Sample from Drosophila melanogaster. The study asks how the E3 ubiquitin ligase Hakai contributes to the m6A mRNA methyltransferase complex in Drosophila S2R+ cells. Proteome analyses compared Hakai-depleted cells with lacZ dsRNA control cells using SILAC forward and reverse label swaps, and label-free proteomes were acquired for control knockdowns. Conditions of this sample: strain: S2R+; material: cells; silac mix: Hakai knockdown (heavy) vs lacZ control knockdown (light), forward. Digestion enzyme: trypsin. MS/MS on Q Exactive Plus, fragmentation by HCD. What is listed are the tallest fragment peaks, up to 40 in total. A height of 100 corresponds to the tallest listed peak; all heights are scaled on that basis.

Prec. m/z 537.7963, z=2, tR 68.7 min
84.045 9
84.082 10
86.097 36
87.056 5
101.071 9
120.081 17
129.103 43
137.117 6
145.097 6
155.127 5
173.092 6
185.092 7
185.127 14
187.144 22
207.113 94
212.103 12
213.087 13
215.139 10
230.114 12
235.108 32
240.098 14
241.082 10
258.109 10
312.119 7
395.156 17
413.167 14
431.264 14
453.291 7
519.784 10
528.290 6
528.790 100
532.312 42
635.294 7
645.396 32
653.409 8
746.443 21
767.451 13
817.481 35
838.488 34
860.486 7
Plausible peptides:
1. QEATLTFVR(+10) (secure)
Modified residues: a heavy SILAC label on R9 | Theoretical neutral mass: 1073.5745 Da | Mass error: +3.3 ppm | Bond coverage: 6 of 8 | From protein: Glucosidase 2 subunit beta (GCS2beta, Q9VJD1) | Position in protein: 231-239 | Taxon: Drosophila melanogaster | Precursor neutral mass: 1073.578 Da | Order not shown by the fragments: Q1-E2, F7-V8
What each peak is: 84.045 imm E-H2O; 86.097 imm L/I; 101.071 a1+; 120.081 imm F; 145.097 internal-AT-CO; 173.092 internal-AT; 185.127 y1+; 187.144 internal-TL-CO; 215.139 internal-TL; 230.114 a2+; 240.098 b2-H2O+; 241.082 b2-NH3+; 258.109 b2+; 312.119 b3-NH3+; 413.167 b4-NH3+; 431.264 y3+; 528.790 parent-H2O++; 532.312 y4+; 645.396 y5+; 746.443 y6+; 817.481 y7+